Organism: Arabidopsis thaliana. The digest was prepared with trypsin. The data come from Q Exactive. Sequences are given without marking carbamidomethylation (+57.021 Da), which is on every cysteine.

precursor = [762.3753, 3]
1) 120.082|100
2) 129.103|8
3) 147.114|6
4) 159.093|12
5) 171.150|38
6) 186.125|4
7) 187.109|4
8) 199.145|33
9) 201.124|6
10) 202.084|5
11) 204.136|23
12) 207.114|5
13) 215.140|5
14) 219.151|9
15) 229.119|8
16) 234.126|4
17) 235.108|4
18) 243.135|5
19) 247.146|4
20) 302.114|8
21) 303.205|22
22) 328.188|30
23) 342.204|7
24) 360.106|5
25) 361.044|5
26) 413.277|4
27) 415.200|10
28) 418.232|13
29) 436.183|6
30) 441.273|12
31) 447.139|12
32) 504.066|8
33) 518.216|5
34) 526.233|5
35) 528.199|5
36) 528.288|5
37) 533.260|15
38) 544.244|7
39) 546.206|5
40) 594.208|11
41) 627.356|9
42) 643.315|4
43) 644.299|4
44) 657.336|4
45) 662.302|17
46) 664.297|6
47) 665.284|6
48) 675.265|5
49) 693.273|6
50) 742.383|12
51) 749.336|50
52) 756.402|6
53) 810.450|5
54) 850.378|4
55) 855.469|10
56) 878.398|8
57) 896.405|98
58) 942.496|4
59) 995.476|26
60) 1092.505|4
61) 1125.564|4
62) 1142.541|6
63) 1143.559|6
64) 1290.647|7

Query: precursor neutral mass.
Take the m/z, subtract 1.00728, multiply what remains by 3, and you get 2284.104 Da.

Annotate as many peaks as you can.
[(120.08, "immonium F"), (129.10, "y1-H2O"), (147.11, "y1"), (159.09, "immonium W"), (171.15, "a2"), (186.13, "y2-H2O"), (187.11, "y2-NH3"), (199.15, "b2"), (201.12, "internal-LS"), (202.08, "internal-SN"), (204.14, "y2"), (207.11, "internal-FS-CO"), (215.14, "internal-EL-CO"), (219.15, "internal-FV-CO"), (229.12, "internal-VE"), (235.11, "internal-FS"), (243.14, "internal-EL"), (247.15, "internal-FV"), (302.11, "internal-WD"), (303.21, "y3"), (328.19, "b3"), (342.20, "internal-VEL"), (360.11, "internal-EDD"), (413.28, "a4"), (415.20, "internal-LWD"), (418.23, "y4"), (436.18, "internal-SSNF"), (441.27, "b4"), (447.14, "internal-SEDD"), (528.29, "internal-VELW"), (533.26, "y5"), (544.24, "internal-ELWD"), (627.36, "b5"), (644.30, "y6-H2O"), (662.30, "y6"), (742.38, "b6"), (749.34, "y7"), (855.47, "b7"), (878.40, "y8-H2O"), (896.41, "y8"), (942.50, "b8"), (995.48, "y9"), (1125.56, "b10-H2O"), (1142.54, "y10"), (1290.65, "b11")]

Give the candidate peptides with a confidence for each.
  VVELWDLSSNFVFSEDDVGK | high

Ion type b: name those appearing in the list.
b2, b3, b4, b5, b6, b7, b8 and b11.

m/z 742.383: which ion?
Peak m/z 742.383 -> b6: the first 6 residues (VVELWD), charge 1+.

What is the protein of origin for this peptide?
Ubiquitin-activating enzyme E1 1 (UBA1, P93028), residues 129 to 148 (shared; other genes: 2).

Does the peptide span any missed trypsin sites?
No, none.